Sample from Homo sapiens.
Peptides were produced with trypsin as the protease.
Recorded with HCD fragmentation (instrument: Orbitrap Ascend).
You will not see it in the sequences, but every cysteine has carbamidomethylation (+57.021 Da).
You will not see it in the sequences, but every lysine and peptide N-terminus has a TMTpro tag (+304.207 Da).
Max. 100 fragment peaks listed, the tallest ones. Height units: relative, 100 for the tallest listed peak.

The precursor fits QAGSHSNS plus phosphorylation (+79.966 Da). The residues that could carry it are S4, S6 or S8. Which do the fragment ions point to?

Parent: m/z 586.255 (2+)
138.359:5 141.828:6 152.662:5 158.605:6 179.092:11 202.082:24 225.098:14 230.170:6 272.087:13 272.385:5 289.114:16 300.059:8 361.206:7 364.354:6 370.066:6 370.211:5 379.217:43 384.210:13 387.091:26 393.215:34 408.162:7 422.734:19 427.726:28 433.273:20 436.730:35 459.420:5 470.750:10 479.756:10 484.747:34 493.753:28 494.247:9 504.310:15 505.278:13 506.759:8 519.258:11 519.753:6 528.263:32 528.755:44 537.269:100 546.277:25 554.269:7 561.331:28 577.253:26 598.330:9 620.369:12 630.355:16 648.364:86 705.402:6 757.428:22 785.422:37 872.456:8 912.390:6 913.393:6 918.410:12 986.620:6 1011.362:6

Checked against y2 at 300.059, b6++ at 436.730 and b7++ at 493.753: S8 fits, no fit for S6. There is a fit between b6++ at 436.730, b4 at 648.364 and b5 at 785.422 and S8, and none between b6++ at 436.730, b4 at 648.364 and b5 at 785.422 and S4. The site is S8, and the peptide is written QAGSHSNS(ph).

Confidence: very high
Labelled peaks:
202.08 → y2-H3PO4
225.10 → int SH
289.11 → y3-H3PO4
300.06 → y2
370.07 → y3-NH3
384.21 → b5-H2O++
387.09 → y3
393.22 → b5++
427.73 → b6-H2O++
433.27 → b1
436.73 → b6++
484.75 → b7-H2O++
493.75 → b7++
504.31 → b2
537.27 → p-H3PO4++
561.33 → b3
577.25 → p-H2O++
620.37 → a4
630.36 → b4-H2O
648.36 → b4
757.43 → a5
785.42 → b5
872.46 → b6